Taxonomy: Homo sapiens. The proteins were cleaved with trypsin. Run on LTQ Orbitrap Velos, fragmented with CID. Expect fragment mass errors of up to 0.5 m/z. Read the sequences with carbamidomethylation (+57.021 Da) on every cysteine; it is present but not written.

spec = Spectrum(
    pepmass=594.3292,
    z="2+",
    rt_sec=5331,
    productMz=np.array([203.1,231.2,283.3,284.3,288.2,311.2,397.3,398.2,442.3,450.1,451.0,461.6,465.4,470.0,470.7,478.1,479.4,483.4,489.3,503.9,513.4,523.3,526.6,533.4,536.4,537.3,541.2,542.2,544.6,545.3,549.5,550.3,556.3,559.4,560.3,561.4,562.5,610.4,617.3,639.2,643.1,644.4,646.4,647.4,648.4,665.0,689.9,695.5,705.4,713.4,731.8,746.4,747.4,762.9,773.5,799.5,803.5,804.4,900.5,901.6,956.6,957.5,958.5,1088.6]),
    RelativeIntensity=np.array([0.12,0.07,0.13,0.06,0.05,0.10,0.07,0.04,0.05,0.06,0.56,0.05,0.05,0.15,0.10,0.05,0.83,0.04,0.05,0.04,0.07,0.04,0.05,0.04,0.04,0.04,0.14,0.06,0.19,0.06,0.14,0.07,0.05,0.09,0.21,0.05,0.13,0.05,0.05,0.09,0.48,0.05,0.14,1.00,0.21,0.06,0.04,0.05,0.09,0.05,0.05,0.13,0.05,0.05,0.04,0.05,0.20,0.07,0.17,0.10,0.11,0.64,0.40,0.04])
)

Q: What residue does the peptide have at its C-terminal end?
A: That is arginine (R).

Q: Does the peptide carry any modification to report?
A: Yes, namely a heavy SILAC label on R11.

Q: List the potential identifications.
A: {"VMGPGVSYLVR(+10)": "99%"}

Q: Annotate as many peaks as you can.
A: 397.3 -> y3, 560.3 -> y4, 647.4 -> y5, 746.4 -> y6, 803.5 -> y7, 900.5 -> y8, 451.0 -> y8²⁺, 957.5 -> y9, 479.4 -> y9²⁺, 1088.6 -> y10, 544.6 -> y10²⁺, 231.2 -> b2, 288.2 -> b3, 541.2 -> b6, 523.3 -> b6-H2O, 610.4 -> b7-H2O, 773.5 -> b8-H2O, 203.1 -> a2, 542.2 -> b6 iso1, 561.4 -> y4 iso1, 648.4 -> y5 iso1, 747.4 -> y6 iso1, 804.4 -> y7 iso1, 901.6 -> y8 iso1, 958.5 -> y9 iso1